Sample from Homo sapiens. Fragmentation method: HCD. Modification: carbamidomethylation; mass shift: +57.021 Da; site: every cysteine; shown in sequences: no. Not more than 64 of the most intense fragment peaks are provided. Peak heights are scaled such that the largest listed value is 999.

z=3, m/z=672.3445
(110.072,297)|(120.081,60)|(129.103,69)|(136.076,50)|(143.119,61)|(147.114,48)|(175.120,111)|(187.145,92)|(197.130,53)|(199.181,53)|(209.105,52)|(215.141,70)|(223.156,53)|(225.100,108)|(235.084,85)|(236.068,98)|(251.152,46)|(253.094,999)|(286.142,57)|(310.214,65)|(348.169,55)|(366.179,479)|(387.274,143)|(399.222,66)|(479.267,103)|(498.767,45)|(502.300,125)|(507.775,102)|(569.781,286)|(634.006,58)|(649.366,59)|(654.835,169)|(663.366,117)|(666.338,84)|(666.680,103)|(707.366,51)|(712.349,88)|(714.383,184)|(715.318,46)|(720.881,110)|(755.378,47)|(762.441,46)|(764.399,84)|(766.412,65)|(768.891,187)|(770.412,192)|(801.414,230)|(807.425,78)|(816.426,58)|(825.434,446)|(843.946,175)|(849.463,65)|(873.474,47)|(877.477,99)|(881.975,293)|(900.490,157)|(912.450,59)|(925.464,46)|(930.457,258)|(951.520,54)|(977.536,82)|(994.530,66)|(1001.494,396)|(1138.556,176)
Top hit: DHIIIDGLHAESPDDLVR
Confidence: strong, 90%
Modified residues: none
Molecular formula: C87H139N25O30
Mass error: -0.1 ppm
Cleavages seen: 15 of 17
Neutral mass: 2014.012 Da
Fragment ions: 253.094 = b2, 366.179 = b3, 825.434 = y15 2+, 1001.494 = y9, 110.072 = imm H, 881.975 = y16 2+, 569.781 = y10 2+, 930.457 = y8, 801.414 = y7, 768.891 = y14 2+, 714.383 = y6, 1138.556 = y10, 654.835 = y12 2+, 387.274 = y3, 502.300 = y4, 175.120 = y1, 225.100 = a2, 479.267 = b4, 507.775 = b9 2+, 877.477 = b8, 712.349 = y13 2+, 235.084 = b2-H2O, 764.399 = b7, 912.450 = y8-H2O, 634.006 = y17 3+, 816.426 = y15-H2O 2+, 286.142 = int IDG, 348.169 = b3-H2O, 223.156 = int HI-CO, 209.105 = int HA, 251.152 = int HI, 498.767 = b9-H2O 2+